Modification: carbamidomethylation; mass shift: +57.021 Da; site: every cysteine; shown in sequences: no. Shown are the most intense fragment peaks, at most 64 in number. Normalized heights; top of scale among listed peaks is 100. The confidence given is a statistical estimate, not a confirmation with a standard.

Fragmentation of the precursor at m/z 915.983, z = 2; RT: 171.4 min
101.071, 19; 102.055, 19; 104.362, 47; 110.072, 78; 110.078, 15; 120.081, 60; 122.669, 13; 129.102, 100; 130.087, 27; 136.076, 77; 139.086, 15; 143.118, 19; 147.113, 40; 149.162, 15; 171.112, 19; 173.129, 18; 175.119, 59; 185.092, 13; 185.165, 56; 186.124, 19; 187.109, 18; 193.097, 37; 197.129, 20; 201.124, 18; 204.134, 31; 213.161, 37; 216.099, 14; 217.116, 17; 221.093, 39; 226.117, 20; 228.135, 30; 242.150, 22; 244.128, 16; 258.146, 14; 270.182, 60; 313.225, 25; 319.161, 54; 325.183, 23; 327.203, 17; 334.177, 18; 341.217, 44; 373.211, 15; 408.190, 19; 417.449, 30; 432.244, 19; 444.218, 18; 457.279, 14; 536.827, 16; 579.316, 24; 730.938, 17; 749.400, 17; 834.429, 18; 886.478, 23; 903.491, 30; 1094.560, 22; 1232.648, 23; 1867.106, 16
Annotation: y1+ 147.113, y2+ 204.134, y3+ 319.161, y4+ 432.244, y5+ 579.316, y8+ 903.491, b2+ 213.161, b3+ 270.182, b4+ 341.217, y1-H2O+ 129.102, y1-NH3+ 130.087, y2-H2O+ 186.124, y2-NH3+ 187.109, y8-NH3+ 886.478, a2+ 185.165, a4+ 313.225, internal-VSG-H2O 226.117, internal-GAV 228.135, internal-IGA 242.150, internal-VSG 244.128, internal-AVS 258.146, immonium Q 101.071, immonium F 120.081
Proposed peptide: VIGAVSGGDTAPQVFIN[+0.9840]GK
Confidence in the match: secure, 99%
Theoretical neutral mass: 1829.9523 Da | Matched intensity: 49% | Taxon: Bordetella bronchiseptica | Observed mass: 1829.951 Da

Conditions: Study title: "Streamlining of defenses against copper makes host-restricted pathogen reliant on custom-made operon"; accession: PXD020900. organism=Bordetella bronchiseptica. Sample details: material: cells; medium: Stainer-Scholte medium. The protein sample was treated with trypsin for digestion. Acquisition was done on Q Exactive.